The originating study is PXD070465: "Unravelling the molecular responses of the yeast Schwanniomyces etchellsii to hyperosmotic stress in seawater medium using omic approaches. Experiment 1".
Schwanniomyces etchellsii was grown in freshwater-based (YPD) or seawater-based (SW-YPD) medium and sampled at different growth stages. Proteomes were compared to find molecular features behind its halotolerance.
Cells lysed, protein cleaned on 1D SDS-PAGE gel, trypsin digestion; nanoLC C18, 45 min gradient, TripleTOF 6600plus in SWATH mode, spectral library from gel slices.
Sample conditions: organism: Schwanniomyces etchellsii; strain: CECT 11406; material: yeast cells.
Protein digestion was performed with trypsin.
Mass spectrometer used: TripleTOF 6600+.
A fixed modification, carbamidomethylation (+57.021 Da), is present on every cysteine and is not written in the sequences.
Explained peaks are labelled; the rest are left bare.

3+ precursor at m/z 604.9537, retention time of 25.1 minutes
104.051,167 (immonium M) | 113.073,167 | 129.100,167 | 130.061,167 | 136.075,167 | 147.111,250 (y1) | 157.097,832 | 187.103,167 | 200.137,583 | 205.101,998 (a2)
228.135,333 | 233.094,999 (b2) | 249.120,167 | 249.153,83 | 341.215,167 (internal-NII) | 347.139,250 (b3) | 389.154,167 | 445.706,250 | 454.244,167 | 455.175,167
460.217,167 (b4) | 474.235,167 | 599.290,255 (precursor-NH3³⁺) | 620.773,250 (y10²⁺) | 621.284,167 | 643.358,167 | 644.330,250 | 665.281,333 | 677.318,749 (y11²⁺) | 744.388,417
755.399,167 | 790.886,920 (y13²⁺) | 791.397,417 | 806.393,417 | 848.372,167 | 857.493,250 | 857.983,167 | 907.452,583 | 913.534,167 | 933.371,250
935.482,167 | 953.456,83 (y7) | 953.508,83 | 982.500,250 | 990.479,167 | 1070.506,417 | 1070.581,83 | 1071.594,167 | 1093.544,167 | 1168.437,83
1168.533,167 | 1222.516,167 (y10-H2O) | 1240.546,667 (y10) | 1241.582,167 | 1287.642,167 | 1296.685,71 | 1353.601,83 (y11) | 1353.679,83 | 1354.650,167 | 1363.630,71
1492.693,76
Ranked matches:
1) TMNIIGDDEWDTFKK (probable)
Modified residues: none; Chemical formula: C80H121N19O27S; Monoisotopic mass: 1811.8400 Da; Backbone bonds with an ion: 6 of 14; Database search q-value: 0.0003; Measured neutral mass: 1811.839 Da